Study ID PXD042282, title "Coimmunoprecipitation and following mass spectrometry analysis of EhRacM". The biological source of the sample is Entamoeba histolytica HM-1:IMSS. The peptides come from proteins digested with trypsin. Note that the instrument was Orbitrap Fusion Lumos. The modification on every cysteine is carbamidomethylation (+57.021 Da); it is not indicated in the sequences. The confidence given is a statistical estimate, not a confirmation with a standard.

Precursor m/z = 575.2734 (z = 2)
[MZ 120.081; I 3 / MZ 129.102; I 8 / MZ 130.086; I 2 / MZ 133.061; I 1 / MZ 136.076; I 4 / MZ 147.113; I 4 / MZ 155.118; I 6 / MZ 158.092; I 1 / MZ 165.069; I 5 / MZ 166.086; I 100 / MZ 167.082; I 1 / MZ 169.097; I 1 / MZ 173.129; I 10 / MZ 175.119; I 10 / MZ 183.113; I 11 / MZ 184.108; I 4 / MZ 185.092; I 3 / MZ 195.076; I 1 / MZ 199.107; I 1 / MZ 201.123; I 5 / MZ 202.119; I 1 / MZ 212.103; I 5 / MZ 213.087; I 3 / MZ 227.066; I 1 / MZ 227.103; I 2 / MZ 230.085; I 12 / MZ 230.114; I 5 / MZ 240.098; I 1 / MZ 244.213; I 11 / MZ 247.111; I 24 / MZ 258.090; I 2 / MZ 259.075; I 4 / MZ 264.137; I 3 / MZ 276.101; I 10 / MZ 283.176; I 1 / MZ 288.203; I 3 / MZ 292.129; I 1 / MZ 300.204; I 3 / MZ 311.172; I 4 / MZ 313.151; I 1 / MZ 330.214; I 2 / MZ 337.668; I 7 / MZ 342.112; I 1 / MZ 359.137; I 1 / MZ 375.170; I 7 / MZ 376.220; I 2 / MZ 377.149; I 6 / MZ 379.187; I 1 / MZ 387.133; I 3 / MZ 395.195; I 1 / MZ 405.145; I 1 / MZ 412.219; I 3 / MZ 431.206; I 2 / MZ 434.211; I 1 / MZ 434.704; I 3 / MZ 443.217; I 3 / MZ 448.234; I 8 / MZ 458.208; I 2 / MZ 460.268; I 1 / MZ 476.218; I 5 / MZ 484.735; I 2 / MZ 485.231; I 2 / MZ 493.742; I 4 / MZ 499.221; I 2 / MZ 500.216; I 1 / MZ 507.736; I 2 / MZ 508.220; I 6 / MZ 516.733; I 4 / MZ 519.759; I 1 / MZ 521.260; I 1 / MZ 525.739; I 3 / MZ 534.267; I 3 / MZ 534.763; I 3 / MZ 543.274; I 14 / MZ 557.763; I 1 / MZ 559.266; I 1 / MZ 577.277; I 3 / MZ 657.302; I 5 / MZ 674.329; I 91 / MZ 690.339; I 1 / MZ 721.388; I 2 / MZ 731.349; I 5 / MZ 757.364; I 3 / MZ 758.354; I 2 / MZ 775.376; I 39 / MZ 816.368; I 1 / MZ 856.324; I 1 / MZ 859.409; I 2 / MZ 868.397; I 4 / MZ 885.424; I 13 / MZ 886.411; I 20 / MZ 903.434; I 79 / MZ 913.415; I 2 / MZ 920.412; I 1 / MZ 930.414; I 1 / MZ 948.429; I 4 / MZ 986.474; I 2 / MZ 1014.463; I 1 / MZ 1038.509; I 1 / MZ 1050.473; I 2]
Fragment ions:
- 175.119: y1 +R
- 288.203: y2 +L
- 448.234: y3 +C
- 577.277: y4 +E
- 674.329: y5 +P
- 337.668: y5^2
- 775.376: y6 +T
- 903.434: y7 +Q
- 1050.473: y8 +M(+15.99)
- 525.739: y8^2
- 247.111: b2 +VM(+15.99)
- 375.170: b3 +Q
- 476.218: b4 +T
- 158.092: y1-17
- 431.206: y3-17
- 559.266: y4-18
- 657.302: y5-17
- 757.364: y6-18
- 758.354: y6-17
- 379.187: y6-18^2
- 885.424: y7-18
- 886.411: y7-17
- 443.217: y7-18^2
- 986.474: y8-64
- 493.742: y8-64^2
- 516.733: y8-18^2
- 183.113: b2-64
- 311.172: b3-64
- 412.219: b4-64
- 458.208: b4-18
- 543.274: prec-64^2
- 199.107: int TP
- 202.119: int QT-28
- 212.103: int QT-18
- 227.103: int PE
- 230.114: int QT
- 276.101: int M(+15.99)Q
- 359.137: int M(+15.99)QT-18
- 377.149: int M(+15.99)QT
- 387.133: int PEC
- 500.216: int PECL
Peptide: VM(+15.99)QTPECLR
P(correct): 0.99
Modifications: oxidation on M2
Molecular formula: C46H80N14O16S2
Backbone bonds with an ion: 8 of 8
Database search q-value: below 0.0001
Order taken from the database: none